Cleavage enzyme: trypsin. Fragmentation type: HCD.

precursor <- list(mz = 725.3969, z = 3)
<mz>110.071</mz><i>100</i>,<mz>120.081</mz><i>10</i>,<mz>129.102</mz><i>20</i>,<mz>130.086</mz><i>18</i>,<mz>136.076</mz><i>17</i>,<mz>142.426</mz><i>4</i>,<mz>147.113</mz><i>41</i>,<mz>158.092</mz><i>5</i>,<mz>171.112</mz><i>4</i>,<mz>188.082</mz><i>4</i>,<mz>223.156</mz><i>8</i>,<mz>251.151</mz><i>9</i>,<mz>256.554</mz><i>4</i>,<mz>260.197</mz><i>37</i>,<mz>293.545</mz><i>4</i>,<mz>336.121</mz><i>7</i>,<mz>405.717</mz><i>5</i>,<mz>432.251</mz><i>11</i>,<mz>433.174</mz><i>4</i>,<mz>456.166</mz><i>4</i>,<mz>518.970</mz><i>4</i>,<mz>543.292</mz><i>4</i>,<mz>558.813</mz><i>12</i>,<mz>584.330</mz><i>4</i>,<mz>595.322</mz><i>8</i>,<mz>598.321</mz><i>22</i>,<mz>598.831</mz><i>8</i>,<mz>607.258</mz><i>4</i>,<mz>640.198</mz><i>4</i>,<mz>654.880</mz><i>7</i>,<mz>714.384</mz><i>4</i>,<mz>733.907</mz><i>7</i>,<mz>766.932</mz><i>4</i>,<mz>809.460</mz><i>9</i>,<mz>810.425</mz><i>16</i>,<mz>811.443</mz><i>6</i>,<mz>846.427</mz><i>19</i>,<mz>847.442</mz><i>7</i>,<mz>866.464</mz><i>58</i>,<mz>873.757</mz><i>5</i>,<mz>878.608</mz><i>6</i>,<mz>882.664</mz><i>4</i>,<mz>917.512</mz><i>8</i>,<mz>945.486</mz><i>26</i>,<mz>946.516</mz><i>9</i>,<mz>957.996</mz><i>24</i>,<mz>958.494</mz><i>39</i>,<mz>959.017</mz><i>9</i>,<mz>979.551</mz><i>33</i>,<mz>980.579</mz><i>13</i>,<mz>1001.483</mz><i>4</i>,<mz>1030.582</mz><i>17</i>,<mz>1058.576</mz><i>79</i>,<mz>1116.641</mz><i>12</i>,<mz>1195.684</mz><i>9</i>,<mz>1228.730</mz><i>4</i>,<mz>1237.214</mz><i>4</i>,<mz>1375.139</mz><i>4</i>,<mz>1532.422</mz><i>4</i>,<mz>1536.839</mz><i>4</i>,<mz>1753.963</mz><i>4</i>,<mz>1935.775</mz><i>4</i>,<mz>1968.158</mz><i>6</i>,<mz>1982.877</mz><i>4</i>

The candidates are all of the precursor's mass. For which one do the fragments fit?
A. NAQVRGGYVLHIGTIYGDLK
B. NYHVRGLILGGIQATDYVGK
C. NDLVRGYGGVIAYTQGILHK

The peptide is NAQVRGGYVLHIGTIYGDLK (A).

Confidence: confident
Ion assignments:
- y1, 147.113
- y2, 260.197
- y4, 432.251
- y8, 866.464
- y9, 979.551
- y10^2, 558.813
- y19^2, 1030.582
- b8, 846.427
- b9, 945.486
- b10, 1058.576
- b11^2, 598.321
- b14^2, 733.907
- b18^2, 957.996
- y1-H2O, 129.102
- y1-NH3, 130.086
- a2, 158.092
- internal-IG, 171.112
- internal-LH-CO, 223.156
- internal-LH, 251.151
- internal-YGD, 336.121
- H immonium, 110.071
- Y immonium, 136.076
- b18^2 M+1, 958.494